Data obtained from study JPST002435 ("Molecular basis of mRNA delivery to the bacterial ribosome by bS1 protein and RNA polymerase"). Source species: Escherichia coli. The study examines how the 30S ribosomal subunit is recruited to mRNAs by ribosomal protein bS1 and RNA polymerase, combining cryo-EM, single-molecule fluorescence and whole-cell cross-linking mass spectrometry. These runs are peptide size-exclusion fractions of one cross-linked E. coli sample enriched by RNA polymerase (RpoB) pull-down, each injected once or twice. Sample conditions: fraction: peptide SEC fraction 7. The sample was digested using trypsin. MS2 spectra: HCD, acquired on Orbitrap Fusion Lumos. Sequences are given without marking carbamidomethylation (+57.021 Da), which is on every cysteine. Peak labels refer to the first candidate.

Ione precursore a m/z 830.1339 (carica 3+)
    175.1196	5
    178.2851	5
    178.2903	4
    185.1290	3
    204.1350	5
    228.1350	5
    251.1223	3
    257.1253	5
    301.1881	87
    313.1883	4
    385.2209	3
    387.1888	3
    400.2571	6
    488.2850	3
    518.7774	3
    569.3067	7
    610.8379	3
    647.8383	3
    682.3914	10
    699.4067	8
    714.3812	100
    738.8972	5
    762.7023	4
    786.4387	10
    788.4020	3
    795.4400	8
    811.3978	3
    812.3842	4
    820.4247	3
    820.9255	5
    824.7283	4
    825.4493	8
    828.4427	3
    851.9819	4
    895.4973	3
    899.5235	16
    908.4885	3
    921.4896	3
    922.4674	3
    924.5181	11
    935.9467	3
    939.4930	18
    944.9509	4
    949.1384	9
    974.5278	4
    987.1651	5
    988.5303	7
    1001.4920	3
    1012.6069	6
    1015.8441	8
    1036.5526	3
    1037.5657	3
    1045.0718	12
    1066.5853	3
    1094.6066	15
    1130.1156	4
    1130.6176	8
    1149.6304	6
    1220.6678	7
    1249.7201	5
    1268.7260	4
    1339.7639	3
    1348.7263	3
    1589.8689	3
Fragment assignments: 204.14 [y2 +GK] | 301.19 [y3 +P] | 400.26 [y4 +V] | 699.41 [y7 +GEL] | 786.44 [y8 +S] | 899.52 [y9 +L] | 1012.61 [y10 +I] | 1268.73 [y12 +QQ] | 1339.76 [y13 +A] | 185.13 [b2 +AI] | 313.19 [b3 +Q] | 569.31 [b5 +QQ] | 682.39 [b6 +I] | 825.45 [b7 +E[+14.0157]] | 939.49 [b8 +N] | 1036.55 [b9 +P] | 1149.63 [b10 +L] | 1220.67 [b11 +A] | 1348.73 [b12 +Q] | 1589.87 [b14 +QI] | 895.50 [y17-17(2+)] | 921.49 [b8-18] | 922.47 [b8-17] | 257.13 [int QQ] | 387.19 [int LSGE]
First choice: AIQQQIE[+14.0157]NPLAQQILSGELVPGK
Match probability: 0.90
Mods: methylation on E7; Calculated mass: 2487.3697 Da; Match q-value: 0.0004; Organism: Escherichia coli; Residues the ladder does not order: A1-I2, G17-L19, G22-K23